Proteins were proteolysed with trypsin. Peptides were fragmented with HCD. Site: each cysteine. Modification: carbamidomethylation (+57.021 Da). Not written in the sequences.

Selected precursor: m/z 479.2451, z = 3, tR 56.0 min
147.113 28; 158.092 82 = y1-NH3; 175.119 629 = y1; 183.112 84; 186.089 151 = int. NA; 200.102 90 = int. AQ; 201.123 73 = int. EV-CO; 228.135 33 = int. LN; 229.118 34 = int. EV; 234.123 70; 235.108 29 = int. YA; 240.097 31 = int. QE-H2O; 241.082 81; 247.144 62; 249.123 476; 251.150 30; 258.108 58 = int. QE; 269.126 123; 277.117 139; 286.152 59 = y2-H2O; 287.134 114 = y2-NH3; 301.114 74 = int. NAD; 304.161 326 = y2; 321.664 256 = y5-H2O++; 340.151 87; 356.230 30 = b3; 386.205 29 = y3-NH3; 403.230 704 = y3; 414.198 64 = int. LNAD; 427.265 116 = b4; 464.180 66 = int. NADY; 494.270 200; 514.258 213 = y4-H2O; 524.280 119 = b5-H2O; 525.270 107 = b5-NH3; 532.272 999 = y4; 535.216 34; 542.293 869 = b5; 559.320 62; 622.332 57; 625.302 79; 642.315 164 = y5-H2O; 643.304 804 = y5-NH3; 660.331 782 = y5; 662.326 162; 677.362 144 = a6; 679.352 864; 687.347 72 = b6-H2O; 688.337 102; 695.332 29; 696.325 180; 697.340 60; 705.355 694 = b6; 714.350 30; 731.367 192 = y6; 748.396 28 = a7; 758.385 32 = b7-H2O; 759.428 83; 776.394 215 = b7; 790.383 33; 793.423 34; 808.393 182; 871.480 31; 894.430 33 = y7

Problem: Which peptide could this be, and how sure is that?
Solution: KLNADYAQEVER
Estimated probability: 99%